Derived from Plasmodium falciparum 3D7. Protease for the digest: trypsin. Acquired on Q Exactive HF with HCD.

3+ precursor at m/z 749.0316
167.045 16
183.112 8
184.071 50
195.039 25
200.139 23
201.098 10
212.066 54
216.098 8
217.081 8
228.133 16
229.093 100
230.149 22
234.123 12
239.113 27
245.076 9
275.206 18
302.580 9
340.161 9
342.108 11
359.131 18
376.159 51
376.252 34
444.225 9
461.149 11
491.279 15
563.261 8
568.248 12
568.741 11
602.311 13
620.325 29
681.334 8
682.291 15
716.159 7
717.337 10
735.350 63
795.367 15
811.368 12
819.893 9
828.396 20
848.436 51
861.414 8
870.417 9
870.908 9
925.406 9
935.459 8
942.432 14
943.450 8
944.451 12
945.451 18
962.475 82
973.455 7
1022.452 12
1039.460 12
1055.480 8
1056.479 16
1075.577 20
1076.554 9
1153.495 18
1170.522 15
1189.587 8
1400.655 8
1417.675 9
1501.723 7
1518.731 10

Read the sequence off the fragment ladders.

The precursor appears at m/z 749.0316 with charge 3+; its neutral mass is 2244.073 Da.

The y-ion series, read from the C-terminus, with a start of 19.018 (water plus a proton):
y2 275.206: +256.188 = tentatively K + K
y3 376.252: +101.046 = T
y4 491.279: +115.027 = D
y5 620.325: +129.046 = E
y6 735.350: +115.025 = D
y7 848.436: +113.086 = L/I
y8 962.475: +114.039 = N
y9 1075.577: +113.102 = L/I
MH+ - last y ion: 1169.50 = an unresolved gap

Here is the b series, read from the N-terminus and starting from a proton (1.007):
b2 229.093: +228.086 = a gap that may be M + P, or N + N (this step gives no order)
b3 376.159: +147.066 = F
b? 828.396: +452.237 = an unresolved gap
b? 942.432: +114.036 = N
b? 1056.479: +114.047 = N
b? 1170.522: +114.043 = N

What the steps support is <228.086>F<452.237>NNNLNLDEDT<256.188>; they leave the rest open. L = Leu or Ile.

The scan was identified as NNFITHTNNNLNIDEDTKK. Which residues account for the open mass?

228.086 = NN (calculated 228.086)
452.237 = ITHT (calculated 452.238)
256.188 = KK (calculated 256.190)
Peptide mass: 2244.077 Da (calculated).

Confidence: 99%
What each peak is: internal-NL-CO (200.139), a2 (201.098), b2-NH3 (212.066), internal-TN (216.098), internal-DT (217.081), internal-NL (228.133), b2 (229.093), internal-TK (230.149), internal-TH (239.113), internal-DE (245.076), y2 (275.206), internal-THT (340.161), b3-NH3 (359.131), b3 (376.159), y3 (376.252), internal-DEDT (461.149), y4 (491.279), y5-H2O (602.311), y5 (620.325), y6-H2O (717.337), y6 (735.350), b7-NH3 (811.368), y14-NH3²⁺ (819.893), b7 (828.396), y7 (848.436), y15-NH3²⁺ (870.417), b8-NH3 (925.406), y16²⁺ (935.459), b8 (942.432), y8-H2O (944.451), y8-NH3 (945.451), y8 (962.475), b9-NH3 (1039.460), b9 (1056.479), y9 (1075.577), b10-NH3 (1153.495), b10 (1170.522), y10 (1189.587), y12-NH3 (1400.655), y12 (1417.675), y13-NH3 (1501.723), y13 (1518.731)